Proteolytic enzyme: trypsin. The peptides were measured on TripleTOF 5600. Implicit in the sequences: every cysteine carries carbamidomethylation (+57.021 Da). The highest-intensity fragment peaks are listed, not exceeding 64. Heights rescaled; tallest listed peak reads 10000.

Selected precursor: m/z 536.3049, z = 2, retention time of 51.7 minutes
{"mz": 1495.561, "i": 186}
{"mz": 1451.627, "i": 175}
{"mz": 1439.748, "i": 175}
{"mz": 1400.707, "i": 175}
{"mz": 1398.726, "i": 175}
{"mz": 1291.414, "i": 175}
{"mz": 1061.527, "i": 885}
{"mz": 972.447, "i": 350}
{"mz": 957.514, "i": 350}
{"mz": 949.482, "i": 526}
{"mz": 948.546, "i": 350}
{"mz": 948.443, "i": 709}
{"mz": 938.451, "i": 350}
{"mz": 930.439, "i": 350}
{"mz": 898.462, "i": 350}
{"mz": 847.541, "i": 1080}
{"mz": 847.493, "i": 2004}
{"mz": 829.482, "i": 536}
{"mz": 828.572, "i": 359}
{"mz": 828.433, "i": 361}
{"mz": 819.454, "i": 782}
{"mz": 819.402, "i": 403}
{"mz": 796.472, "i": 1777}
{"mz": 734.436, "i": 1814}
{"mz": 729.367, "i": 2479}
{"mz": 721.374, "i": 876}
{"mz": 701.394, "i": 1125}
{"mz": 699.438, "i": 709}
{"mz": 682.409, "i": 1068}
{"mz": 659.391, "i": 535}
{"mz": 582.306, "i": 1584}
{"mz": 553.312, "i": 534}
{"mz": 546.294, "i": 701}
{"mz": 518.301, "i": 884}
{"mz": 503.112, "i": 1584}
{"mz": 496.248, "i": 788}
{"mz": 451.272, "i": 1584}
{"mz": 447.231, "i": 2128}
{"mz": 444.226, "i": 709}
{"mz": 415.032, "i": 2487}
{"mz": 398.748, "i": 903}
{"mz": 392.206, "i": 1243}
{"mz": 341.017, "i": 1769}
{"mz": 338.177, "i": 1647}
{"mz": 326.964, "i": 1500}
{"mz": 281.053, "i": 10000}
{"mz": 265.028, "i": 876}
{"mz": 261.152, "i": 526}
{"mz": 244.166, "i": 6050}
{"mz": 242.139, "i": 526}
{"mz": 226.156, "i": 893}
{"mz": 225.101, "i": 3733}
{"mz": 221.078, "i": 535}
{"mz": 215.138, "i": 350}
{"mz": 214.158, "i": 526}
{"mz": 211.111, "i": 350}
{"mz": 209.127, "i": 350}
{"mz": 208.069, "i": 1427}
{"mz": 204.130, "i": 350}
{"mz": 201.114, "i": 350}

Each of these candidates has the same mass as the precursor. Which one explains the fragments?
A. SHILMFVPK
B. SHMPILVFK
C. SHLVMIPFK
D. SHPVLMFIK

Answer: A
Matches (b and y ions) = 8 for A, 1 for B, 3 for C and 2 for D.

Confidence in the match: 99%
Fragment ions: b2 225.101; y2-18 226.156; y2 244.166; b3 338.177; b4 451.272; b5 582.306; b6 729.367; y6 734.436; b7 828.433